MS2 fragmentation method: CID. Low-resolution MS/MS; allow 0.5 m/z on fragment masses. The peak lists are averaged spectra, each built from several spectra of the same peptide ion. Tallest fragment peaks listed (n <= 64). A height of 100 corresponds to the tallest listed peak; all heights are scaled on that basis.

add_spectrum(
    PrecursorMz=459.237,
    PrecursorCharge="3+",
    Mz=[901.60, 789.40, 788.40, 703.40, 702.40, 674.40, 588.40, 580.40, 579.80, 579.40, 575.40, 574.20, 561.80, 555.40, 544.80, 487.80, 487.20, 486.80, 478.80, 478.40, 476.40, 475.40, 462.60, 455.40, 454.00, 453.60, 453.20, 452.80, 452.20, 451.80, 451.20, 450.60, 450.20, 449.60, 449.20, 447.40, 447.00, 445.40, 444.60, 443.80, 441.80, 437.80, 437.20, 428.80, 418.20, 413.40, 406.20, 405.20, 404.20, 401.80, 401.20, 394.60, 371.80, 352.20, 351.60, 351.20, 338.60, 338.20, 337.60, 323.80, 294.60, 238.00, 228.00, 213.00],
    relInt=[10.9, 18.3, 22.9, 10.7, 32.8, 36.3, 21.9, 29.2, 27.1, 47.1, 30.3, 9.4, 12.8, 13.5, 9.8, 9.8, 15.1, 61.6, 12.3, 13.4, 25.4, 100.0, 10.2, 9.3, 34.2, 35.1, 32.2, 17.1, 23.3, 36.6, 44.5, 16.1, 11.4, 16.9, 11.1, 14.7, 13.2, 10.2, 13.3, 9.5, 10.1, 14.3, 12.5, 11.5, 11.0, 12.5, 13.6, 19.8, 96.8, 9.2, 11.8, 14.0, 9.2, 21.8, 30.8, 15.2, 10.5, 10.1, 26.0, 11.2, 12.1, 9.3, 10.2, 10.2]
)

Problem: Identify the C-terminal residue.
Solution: The residue is arginine (R).

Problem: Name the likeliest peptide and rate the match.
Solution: {"AFDQIVNLANDR": "99%"}

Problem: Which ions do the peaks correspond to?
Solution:
* 351.60 = y6^2
* 401.20 = y7^2
* 404.20 = y3
* 405.20 = y3 13C
* 451.20 = b8^2
* 453.60 = parent-H2O^3
* 475.40 = y4
* 476.40 = y4 13C
* 486.80 = b9^2
* 575.40 = b5
* 579.40 = y10^2
* 588.40 = y5
* 674.40 = b6
* 702.40 = y6
* 703.40 = y6 13C
* 788.40 = b7
* 901.60 = b8

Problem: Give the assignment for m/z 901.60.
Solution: Ion b8 is the peak at m/z 901.60: the first 8 residues (AFDQIVNL), charge 1+.